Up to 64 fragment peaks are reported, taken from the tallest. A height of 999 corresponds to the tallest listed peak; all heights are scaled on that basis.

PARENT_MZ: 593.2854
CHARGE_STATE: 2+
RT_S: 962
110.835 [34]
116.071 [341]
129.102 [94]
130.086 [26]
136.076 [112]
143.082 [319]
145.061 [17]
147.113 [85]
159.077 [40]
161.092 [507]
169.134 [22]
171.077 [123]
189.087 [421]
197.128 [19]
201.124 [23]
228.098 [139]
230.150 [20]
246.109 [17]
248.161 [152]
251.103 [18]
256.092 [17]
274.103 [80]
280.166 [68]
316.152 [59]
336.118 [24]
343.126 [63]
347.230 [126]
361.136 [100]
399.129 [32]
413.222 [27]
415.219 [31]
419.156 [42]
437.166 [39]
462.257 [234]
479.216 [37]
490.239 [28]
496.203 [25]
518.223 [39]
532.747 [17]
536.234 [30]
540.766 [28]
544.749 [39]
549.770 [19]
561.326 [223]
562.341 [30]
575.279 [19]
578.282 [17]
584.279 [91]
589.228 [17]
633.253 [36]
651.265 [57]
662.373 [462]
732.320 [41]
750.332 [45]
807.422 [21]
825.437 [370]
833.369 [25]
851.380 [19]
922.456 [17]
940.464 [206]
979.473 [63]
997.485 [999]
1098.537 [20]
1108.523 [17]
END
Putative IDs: {"STGDYTVDVTK": "very high, 99%"}
Monoisotopic mass: 1184.5561 Da
Mass error: +0.1 ppm
Share of listed intensity explained: 79%
Backbone bonds with an ion: 10 of 10
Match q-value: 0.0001
Source protein: Cell division protein FtsZ (ftsZ, Q6LXB6)
Observed mass: 1184.556 Da
Marked peaks:
m/z 147.113: y1+
m/z 248.161: y2+
m/z 347.230: y3+
m/z 462.257: y4+
m/z 561.326: y5+
m/z 662.373: y6+
m/z 825.437: y7+
m/z 413.222: y7++
m/z 940.464: y8+
m/z 997.485: y9+
m/z 1098.537: y10+
m/z 549.770: y10++
m/z 189.087: b2+
m/z 246.109: b3+
m/z 361.136: b4+
m/z 129.102: y1-H2O+
m/z 130.086: y1-NH3+
m/z 230.150: y2-H2O+
m/z 807.422: y7-H2O+
m/z 922.456: y8-H2O+
m/z 979.473: y9-H2O+
m/z 490.239: y9-H2O++
m/z 540.766: y10-H2O++
m/z 171.077: b2-H2O+
m/z 228.098: b3-H2O+
m/z 343.126: b4-H2O+
m/z 161.092: a2+
m/z 584.279: prec-H2O++
m/z 159.077: int TG
m/z 201.124: int TV
m/z 256.092: int TGD-H2O
m/z 274.103: int TGD
m/z 316.152: int TVD
m/z 336.118: int GDY
m/z 415.219: int TVDV
m/z 437.166: int TGDY
m/z 479.216: int DYTV
m/z 136.076: Y immonium

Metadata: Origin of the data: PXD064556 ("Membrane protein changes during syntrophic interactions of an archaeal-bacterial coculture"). Organisms in this study: Nitratidesulfovibrio vulgaris str. Hildenborough and Methanococcus maripaludis S2. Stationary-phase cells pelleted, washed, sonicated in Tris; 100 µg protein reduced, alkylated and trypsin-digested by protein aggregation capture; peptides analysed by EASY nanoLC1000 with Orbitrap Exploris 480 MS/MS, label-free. Sample conditions: treatment: monoculture; material: whole cells; medium: CCMA medium, anaerobic, 37 °C; time: stationary phase. Digestion was done with trypsin. Run on Orbitrap Exploris 480, fragmented with HCD.